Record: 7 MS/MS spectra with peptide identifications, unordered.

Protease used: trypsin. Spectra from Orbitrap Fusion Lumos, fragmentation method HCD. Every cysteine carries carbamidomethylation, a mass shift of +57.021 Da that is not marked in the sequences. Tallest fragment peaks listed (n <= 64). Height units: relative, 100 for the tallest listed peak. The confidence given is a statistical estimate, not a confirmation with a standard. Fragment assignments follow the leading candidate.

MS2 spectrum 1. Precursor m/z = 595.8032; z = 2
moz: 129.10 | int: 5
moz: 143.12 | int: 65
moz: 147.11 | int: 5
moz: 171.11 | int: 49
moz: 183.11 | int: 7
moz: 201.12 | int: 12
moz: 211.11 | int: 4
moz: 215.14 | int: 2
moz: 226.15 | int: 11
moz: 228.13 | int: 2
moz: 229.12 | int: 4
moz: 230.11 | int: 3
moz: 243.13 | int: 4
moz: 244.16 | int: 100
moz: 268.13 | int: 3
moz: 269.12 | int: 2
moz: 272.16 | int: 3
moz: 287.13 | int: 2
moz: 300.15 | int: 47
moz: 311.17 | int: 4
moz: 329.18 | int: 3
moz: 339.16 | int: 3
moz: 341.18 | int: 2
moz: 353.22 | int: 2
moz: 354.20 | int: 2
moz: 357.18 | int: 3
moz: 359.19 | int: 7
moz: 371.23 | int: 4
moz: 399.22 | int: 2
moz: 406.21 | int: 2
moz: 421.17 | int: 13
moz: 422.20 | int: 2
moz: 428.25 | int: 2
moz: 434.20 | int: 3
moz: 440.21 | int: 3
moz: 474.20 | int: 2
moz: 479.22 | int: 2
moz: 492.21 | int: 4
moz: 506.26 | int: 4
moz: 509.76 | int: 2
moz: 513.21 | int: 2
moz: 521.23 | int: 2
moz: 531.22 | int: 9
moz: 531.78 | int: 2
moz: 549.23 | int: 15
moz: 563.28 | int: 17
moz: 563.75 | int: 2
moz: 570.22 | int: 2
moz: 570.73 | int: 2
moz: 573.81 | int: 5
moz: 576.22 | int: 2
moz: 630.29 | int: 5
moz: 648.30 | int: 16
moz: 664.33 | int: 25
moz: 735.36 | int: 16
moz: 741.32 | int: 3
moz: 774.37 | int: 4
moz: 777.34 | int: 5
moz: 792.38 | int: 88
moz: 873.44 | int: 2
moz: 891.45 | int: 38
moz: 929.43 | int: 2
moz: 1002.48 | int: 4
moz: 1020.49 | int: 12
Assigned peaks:
y1 +K	147.11
y2 +P	244.16
y3 +D	359.19
y4 +F	506.26
y5 +G	563.28
y6 +T	664.33
y7 +A	735.36
y8 +G	792.38
y9 +V	891.45
y10 +E	1020.49
b2 +GL	171.11
b3 +E	300.15
b4 +V	399.22
y1-H2O	129.10
y2-H2O	226.15
y3-H2O	341.18
y8-H2O	774.37
y9-H2O	873.44
y10-H2O	1002.48
b10-H2O	929.43
a2	143.12
a3	272.16
a4	371.23
EV-CO internal	201.12
EV-H2O internal	211.11
LE-CO internal	215.14
VGA internal	228.13
EV internal	229.12
GAT internal	230.11
LE internal	243.13
GATG internal	287.13
VGAT internal	329.18
EVGA internal	357.18
TGFD internal	421.17
Candidate: GLEVGATGFDPK
Certainty: 99%
Alternatives: nothing close
Modified residues: none; Chemical formula: C53H83N13O18; Matched intensity: 83%; Bonds covered: 10 of 11

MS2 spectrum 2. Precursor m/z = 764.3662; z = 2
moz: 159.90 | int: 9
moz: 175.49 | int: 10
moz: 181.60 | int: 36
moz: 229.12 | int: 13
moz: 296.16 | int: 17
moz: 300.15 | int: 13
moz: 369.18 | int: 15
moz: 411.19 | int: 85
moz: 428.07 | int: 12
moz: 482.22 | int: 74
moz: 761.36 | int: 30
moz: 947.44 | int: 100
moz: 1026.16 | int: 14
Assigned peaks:
y6	761.36
y7 +W	947.44
b3 +[-17.0265]-QAL	296.16
b4 +D	411.19
b5 +A	482.22
LD internal	229.12
ALD internal	300.15
Candidate: [-17.0265]-QALDAVWEEEQVK
Certainty: 90%
Alternatives: nothing close
Modified residues: cyclisation to pyroglutamate on the N-terminus; Chemical formula: C68H102N16O24; Matched intensity: 78%; Bonds covered: 5 of 12

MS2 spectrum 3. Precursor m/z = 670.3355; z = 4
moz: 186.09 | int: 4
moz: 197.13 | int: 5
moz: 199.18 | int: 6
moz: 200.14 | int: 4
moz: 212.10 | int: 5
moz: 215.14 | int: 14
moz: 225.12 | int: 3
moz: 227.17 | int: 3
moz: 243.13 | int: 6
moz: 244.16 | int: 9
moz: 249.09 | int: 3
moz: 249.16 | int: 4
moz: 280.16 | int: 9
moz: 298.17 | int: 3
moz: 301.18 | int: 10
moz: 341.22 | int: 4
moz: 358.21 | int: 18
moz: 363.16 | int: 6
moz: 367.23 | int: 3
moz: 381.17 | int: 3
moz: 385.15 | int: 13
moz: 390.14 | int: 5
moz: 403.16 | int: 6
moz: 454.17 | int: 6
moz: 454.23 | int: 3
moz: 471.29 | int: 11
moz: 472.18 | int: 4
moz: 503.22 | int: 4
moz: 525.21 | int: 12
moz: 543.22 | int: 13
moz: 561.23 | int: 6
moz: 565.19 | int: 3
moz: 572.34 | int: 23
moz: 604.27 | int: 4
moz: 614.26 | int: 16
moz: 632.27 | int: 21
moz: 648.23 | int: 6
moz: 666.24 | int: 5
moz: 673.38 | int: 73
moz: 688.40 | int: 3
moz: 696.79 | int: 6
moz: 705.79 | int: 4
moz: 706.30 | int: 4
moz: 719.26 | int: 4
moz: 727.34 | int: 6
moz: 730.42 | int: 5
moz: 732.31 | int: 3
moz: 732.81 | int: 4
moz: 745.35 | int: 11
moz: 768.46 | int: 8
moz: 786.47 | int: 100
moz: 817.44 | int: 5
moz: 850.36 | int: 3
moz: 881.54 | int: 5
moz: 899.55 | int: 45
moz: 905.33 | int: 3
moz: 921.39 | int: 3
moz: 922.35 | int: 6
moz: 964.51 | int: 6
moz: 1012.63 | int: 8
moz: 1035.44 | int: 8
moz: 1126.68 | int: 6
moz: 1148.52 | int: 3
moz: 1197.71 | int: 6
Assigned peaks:
y2 +PK	244.16
y3 +G	301.18
y4 +G	358.21
y5 +I	471.29
y6 +T	572.34
y7 +T	673.38
y8 +L	786.47
y9 +L	899.55
y10 +L	1012.63
y11 +N	1126.68
y12 +A	1197.71
b2 +EL	243.13
b3 +C	403.16
b5 +SA	561.23
b6 +A	632.27
b7 +I	745.35
y8-H2O	768.46
y9-H2O	881.54
b2-H2O	225.12
b3-H2O	385.15
b4-H2O	472.18
b5-H2O	543.22
b6-H2O	614.26
b7-H2O	727.34
a2	215.14
a6	604.27
AN internal	186.09
LL-CO internal	199.18
GGP internal	212.10
LL internal	227.17
TM[+15.9949] internal	249.09
NLL internal	341.22
CSAA internal	390.14
Candidate: ELCSAAITM[+15.9949]SDNTAANLLLTTIGGPK
Certainty: 99%
Alternatives: nothing close
Modified residues: oxidation on M9; Chemical formula: C112H192N30O41S2; Matched intensity: 77%; Bonds covered: 16 of 25

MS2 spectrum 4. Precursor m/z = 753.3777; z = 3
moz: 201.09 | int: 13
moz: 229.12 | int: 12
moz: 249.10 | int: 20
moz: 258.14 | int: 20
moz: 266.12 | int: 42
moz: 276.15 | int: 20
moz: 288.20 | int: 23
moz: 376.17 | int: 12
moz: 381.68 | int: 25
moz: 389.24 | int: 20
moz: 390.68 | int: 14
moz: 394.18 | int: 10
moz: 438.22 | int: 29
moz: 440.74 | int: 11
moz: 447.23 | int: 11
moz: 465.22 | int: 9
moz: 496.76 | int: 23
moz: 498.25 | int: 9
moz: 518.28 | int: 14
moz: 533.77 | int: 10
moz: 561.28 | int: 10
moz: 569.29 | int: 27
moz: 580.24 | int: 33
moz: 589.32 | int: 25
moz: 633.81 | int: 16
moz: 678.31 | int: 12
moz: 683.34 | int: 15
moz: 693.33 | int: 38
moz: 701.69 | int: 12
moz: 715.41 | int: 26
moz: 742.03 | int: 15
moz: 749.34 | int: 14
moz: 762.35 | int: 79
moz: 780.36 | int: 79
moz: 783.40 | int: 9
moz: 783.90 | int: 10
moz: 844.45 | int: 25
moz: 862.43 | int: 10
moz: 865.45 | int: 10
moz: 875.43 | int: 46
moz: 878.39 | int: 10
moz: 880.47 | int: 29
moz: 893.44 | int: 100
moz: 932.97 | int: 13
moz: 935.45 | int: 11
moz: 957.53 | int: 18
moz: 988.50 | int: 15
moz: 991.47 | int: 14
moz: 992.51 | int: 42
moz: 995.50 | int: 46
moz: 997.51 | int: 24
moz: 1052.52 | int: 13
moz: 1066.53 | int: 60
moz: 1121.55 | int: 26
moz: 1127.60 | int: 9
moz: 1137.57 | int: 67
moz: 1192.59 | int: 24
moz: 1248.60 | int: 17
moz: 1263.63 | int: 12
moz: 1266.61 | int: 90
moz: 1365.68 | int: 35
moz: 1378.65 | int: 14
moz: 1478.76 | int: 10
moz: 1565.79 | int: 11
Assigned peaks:
y2 +EK	276.15
y3 +L	389.24
y4 +E	518.28
y5 +A	589.32
y7 +KY	880.47
y7^2	440.74
y8 +D	995.50
y8^2	498.25
y9 +A	1066.53
y9^2	533.77
y10 +A	1137.57
y10^2	569.29
y11 +E	1266.61
y11^2	633.81
y12 +V	1365.68
y12^2	683.34
y13 +L	1478.76
y14 +S	1565.79
y14^2	783.40
y17^2 +ADL	932.97
b2 +HQ	266.12
b3 +Q	394.18
b4 +A	465.22
b5 +D	580.24
b6 +L	693.33
b7 +S	780.36
b7^2	390.68
b8 +L	893.44
b8^2	447.23
b9 +V	992.51
b9^2	496.76
b10 +E	1121.55
b10^2	561.28
b11 +A	1192.59
b12 +A	1263.63
b13 +D	1378.65
b17^2	935.45
y2-H2O	258.14
y11-H2O	1248.60
y18-NH3^2	988.50
y19-NH3^2	1052.52
b2-NH3	249.10
b3-H2O	376.17
b7-H2O	762.35
b7-H2O^2	381.68
b8-H2O	875.43
b8-H2O^2	438.22
a8	865.45
EA internal	201.09
DL internal	229.12
y14^2 M+1	783.90
Candidate: HQQADLSLVEAADKYAELEK
Certainty: 99%
Alternatives: nothing close
Modified residues: none; Chemical formula: C98H156N26O35; Matched intensity: 86%; Bonds covered: 16 of 19

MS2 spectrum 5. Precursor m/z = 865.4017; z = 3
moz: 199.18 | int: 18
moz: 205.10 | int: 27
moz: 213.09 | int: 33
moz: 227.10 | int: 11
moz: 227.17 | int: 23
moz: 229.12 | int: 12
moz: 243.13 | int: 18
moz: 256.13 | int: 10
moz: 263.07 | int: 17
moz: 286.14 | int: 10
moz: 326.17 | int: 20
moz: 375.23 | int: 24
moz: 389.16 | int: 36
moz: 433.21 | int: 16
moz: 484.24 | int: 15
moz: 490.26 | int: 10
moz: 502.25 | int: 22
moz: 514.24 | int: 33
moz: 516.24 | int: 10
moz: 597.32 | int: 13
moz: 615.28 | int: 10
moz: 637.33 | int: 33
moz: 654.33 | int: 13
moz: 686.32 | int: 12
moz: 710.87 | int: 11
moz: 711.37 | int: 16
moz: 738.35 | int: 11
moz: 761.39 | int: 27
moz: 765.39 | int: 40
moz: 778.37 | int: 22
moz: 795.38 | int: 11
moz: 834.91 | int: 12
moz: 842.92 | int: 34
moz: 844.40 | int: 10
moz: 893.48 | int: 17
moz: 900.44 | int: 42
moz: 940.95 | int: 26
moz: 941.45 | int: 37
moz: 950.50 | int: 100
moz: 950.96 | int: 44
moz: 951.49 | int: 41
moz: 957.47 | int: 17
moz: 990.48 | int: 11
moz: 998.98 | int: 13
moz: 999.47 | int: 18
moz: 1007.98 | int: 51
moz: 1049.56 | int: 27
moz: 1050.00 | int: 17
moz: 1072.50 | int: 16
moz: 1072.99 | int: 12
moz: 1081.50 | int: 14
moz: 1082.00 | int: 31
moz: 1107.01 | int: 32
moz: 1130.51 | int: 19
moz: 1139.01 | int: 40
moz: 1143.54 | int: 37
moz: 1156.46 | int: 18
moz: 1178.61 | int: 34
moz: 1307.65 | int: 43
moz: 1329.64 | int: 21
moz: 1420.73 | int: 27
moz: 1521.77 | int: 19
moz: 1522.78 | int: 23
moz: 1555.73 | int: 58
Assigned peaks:
y3 +VTR	375.23
y4 +D	490.26
y5 +F	637.33
y6 +Q	765.39
y7 +K	893.48
y8 +G	950.50
y9 +V	1049.56
y10 +E	1178.61
y11 +E	1307.65
y11^2	654.33
y12 +L	1420.73
y12^2	710.87
y13 +T	1521.77
y13^2	761.39
y14^2 +Y	842.92
y15^2 +D	900.44
y16^2 +T	950.96
y17^2 +N	1007.98
y18^2 +M[+15.9949]	1081.50
y19^2 +D	1139.01
b2 +FG	205.10
b4 +ID	433.21
y17-H2O^2	998.98
y17-NH3^2	999.47
y18-H2O^2	1072.50
y18-NH3^2	1072.99
y19-CH4SO^2	1107.01
y19-NH3^2	1130.51
b5-CH4SO	516.24
b10-H2O	1156.46
ID internal	229.12
LE internal	243.13
DM[+15.9949] internal	263.07
GID internal	286.14
y12^2 M+1	711.37
y18^2 M+1	1082.00
y13 M+1	1522.78
Candidate: FGIDM[+15.9949]NTDYTLEEVGKQFDVTR
Certainty: 99%
Alternatives: nothing close
Modified residues: oxidation on M5; Chemical formula: C113H172N28O40S; Matched intensity: 62%; Bonds covered: 18 of 21

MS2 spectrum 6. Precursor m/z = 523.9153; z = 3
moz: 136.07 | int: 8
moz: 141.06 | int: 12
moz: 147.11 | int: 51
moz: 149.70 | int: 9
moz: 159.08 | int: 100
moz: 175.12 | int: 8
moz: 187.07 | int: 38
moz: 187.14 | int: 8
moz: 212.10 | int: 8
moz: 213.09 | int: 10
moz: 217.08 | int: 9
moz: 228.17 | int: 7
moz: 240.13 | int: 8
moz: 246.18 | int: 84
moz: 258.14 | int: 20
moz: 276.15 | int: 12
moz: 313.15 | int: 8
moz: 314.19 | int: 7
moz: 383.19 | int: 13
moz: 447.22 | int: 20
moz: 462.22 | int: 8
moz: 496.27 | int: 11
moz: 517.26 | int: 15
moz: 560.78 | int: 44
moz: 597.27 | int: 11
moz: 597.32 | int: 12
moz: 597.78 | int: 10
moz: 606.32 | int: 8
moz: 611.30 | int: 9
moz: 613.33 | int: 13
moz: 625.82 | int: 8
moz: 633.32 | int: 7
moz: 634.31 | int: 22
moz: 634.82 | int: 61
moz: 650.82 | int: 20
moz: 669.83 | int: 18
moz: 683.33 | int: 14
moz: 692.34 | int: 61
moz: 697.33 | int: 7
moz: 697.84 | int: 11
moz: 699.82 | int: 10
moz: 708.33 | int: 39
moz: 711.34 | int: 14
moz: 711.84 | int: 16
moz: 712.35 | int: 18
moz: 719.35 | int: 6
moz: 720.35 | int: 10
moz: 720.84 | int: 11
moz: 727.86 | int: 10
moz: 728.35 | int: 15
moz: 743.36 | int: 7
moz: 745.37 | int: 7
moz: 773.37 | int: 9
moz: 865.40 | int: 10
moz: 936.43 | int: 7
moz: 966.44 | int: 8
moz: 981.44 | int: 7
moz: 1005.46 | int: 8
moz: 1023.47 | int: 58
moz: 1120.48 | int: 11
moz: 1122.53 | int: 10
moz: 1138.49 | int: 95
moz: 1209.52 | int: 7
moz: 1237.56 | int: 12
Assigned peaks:
y1 +K	147.11
y2 +V	246.18
y5 +YSD	611.30
y10^2	606.32
y11^2 +G	634.82
y12^2 +D	692.34
y13^2 +A	727.86
b2 +DA	187.07
b11	1209.52
y2-H2O	228.17
y11-H2O^2	625.82
y12-H2O^2	683.33
y13-NH3^2	719.35
a2	159.08
immonium Y	136.07
y13^2 M+1	728.35
Candidate: DADGTTRLEYSDVK
Certainty: 99%
Alternatives: nothing close
Modified residues: none; Chemical formula: C65H104N18O27; Matched intensity: 40%; Bonds covered: 8 of 13

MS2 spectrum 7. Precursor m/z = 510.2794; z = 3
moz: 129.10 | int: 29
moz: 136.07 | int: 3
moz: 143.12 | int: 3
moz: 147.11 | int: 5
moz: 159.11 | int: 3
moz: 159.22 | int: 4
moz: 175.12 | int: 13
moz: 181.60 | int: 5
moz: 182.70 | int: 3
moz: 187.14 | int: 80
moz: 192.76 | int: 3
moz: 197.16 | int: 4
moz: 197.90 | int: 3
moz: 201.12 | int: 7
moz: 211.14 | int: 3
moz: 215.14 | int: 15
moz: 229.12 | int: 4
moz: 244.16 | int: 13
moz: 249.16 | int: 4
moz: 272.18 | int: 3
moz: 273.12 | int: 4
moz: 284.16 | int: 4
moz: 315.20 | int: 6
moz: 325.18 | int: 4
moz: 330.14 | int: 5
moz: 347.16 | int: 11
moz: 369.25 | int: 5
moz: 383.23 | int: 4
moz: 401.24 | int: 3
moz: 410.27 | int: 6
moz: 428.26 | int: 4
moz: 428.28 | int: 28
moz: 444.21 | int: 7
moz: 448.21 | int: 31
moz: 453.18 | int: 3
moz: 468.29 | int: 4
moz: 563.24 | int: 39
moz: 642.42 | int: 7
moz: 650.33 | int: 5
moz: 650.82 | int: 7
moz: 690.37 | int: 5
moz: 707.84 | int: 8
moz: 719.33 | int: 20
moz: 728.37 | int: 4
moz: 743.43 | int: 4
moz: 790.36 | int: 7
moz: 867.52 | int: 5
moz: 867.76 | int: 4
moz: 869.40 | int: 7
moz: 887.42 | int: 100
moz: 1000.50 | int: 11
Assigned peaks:
y1 +R	175.12
y3 +GD	347.16
y4 +T	448.21
y5 +D	563.24
y7 +GV	719.33
y8 +A	790.36
y9 +P	887.42
y9^2	444.21
y10 +I	1000.50
b2 +TL	215.14
b4 +SV	401.24
b6 +KI	642.42
b9 +PAG	867.52
y2-NH3	273.12
y3-NH3	330.14
y9-H2O	869.40
b3-H2O	284.16
b4-H2O	383.23
a2	187.14
LS internal	201.12
IP internal	211.14
SVK internal	315.20
PAGV internal	325.18
KIPA internal	410.27
LSVK internal	428.28
Candidate: TLSVKIPAGVDTGDR
Certainty: 99%
Alternatives: nothing close
Modified residues: none; Chemical formula: C65H113N19O23; Matched intensity: 75%; Bonds covered: 11 of 14